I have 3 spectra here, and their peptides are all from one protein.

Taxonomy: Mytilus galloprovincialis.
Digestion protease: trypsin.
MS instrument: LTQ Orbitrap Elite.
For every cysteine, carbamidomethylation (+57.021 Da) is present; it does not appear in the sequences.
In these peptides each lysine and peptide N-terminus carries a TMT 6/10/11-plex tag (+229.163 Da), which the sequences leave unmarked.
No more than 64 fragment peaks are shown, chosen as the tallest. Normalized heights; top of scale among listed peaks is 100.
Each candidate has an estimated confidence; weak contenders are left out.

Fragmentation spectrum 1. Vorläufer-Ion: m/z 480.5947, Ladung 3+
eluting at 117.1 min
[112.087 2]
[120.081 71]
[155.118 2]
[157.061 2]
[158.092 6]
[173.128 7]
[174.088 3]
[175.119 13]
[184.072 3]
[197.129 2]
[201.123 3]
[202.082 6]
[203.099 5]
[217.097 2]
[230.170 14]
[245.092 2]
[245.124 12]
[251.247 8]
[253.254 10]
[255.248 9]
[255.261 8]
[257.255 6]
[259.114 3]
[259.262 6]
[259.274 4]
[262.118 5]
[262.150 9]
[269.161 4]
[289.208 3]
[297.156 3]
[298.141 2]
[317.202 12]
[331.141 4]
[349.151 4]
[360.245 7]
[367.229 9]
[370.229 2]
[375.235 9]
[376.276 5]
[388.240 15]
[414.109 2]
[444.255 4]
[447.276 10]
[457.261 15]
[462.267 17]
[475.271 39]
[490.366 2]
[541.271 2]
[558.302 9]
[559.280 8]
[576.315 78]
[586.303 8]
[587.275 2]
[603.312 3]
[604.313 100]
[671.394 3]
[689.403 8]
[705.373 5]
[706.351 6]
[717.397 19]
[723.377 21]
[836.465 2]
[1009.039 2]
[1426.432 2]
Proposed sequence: SASEIFNSISR
Certainty: 99%
What each peak is:
immonium R-NH3: 112.087
immonium F: 120.081
y1-NH3: 158.092
internal SI-CO: 173.128
internal NS-CO: 174.088
y1: 175.119
internal NS-H2O: 184.072
internal SI: 201.123
internal NS: 202.082
cleaved tag: 230.170
y2-NH3: 245.124
internal FN: 262.118
y2: 262.150
a1: 289.208
b1: 317.202
internal FNS-H2O: 331.141
internal FNS: 349.151
a2: 360.245
b2-H2O: 370.229
y3: 375.235
b2: 388.240
y4-H2O: 444.255
a3: 447.276
b3-H2O: 457.261
y4: 462.267
b3: 475.271
y5-H2O: 558.302
y5-NH3: 559.280
y5: 576.315
b4-H2O: 586.303
b4: 604.313
a5: 689.403
y6-H2O: 705.373
y6-NH3: 706.351
b5: 717.397
y6: 723.377
y7: 836.465

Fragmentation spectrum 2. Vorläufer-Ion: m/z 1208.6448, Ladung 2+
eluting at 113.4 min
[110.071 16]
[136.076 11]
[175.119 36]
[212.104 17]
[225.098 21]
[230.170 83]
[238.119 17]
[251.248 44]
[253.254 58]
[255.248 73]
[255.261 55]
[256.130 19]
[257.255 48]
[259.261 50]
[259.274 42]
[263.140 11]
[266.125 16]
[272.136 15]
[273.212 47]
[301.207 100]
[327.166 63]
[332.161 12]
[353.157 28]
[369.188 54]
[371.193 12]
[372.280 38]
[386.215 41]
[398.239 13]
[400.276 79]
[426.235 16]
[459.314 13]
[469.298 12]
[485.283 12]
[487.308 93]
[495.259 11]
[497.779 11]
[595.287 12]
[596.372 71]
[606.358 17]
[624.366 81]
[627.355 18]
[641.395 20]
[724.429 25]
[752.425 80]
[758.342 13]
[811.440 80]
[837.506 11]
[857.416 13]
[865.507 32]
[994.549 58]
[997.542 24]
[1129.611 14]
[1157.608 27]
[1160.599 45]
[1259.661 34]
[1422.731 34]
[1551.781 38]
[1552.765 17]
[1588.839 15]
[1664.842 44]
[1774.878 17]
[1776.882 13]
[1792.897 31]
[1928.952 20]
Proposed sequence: AVSHQLEYVYSVPSAAVPNR
Certainty: 99%
What each peak is:
immonium H: 110.071
immonium Y: 136.076
y1: 175.119
internal PN: 212.104
internal SH: 225.098
cleaved tag: 230.170
internal PSA-H2O: 238.119
internal PSA: 256.130
internal YV: 263.140
internal HQ: 266.125
y2-NH3: 272.136
a1: 273.212
b1: 301.207
internal PSAA: 327.166
internal SHQ: 353.157
y3-NH3: 369.188
internal QLE: 371.193
a2: 372.280
y3: 386.215
b2: 400.276
internal PSAAV: 426.235
a3: 459.314
b3-H2O: 469.298
y4: 485.283
b3: 487.308
a4: 596.372
b4-H2O: 606.358
b4: 624.366
y6: 627.355
a5: 724.429
b5: 752.425
y8: 811.440
b6: 865.507
b7: 994.549
y10: 997.542
a8: 1129.611
b8: 1157.608
y11: 1160.599
y12: 1259.661
y13: 1422.731
y14: 1551.781
y15: 1664.842
y16: 1792.897

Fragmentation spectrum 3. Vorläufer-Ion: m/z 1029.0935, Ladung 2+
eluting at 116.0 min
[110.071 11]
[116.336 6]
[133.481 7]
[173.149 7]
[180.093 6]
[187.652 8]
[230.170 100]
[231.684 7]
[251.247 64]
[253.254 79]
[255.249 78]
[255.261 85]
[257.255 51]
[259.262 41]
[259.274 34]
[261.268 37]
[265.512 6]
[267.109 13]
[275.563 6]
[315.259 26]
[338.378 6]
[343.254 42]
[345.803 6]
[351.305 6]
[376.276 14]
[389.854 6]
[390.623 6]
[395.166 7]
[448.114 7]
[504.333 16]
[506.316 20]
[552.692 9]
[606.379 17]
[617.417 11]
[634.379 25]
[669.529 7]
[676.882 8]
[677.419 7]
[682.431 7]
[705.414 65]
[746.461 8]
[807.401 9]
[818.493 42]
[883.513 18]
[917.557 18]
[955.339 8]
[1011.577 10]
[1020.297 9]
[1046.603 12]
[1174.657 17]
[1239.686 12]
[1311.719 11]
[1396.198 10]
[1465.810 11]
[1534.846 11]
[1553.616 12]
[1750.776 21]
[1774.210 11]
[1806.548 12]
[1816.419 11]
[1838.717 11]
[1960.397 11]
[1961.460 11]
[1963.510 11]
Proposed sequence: LYQAIVEQHEIQK
Certainty: 99%
What each peak is:
immonium H: 110.071
cleaved tag: 230.170
a1: 315.259
b1: 343.254
y1: 376.276
internal EQH: 395.166
y2: 504.333
b2: 506.316
a3: 606.379
y3: 617.417
b3: 634.379
y9^2: 676.882
a4: 677.419
b4: 705.414
y4: 746.461
b5: 818.493
y5: 883.513
b6: 917.557
y6: 1011.577
b7: 1046.603
b8: 1174.657
y8: 1239.686
b9: 1311.719
y11-NH3: 1534.846

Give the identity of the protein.
Uncharacterized protein (MGAL_10B060635, A0A8B6GB76).

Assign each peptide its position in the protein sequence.
AVSHQLEYVYSVPSAAVPNR (138-157), LYQAIVEQHEIQK (176-188), SASEIFNSISR (380-390).

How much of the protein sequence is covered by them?
In residues: 44 of 428, or 10%.